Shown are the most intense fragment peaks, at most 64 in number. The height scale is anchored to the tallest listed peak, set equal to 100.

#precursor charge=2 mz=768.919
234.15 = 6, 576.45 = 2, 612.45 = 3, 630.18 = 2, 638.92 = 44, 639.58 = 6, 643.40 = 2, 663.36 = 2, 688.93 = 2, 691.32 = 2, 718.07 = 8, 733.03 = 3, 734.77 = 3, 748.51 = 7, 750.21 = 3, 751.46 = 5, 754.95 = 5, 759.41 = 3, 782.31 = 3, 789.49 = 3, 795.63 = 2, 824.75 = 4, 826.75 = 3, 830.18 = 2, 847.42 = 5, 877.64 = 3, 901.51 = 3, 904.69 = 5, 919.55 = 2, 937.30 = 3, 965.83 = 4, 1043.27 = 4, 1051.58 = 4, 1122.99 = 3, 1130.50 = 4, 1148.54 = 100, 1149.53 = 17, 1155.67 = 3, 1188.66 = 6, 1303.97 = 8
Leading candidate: LFKPFDELVVDSK (prob. 99%)
Modified residues: none; Monoisotopic mass: 1535.8235 Da; Intensity explained: 67%; Bonds covered: 8 of 12; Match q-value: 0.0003; Order not shown by the fragments: L1-F2, L8-V10, S12-K13
Fragment annotation:
- 234.15: y2
- 638.92: y11 2+
- 643.40: y6-NH3
- 748.51: b6
- 789.49: y7
- 877.64: b7
- 904.69: y8
- 1051.58: y9
- 1130.50: y10-H2O
- 1148.54: y10
- 1149.53: y10 isotope
- 1188.66: b10

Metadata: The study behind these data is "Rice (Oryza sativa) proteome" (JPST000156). The biological material was derived from Oryza sativa. Sample conditions: material: undifferentiated cultured cells; extract: tryptic digest. Protease: trypsin. MS used: LTQ Orbitrap. Fragment m/z values are accurate only to about 0.5.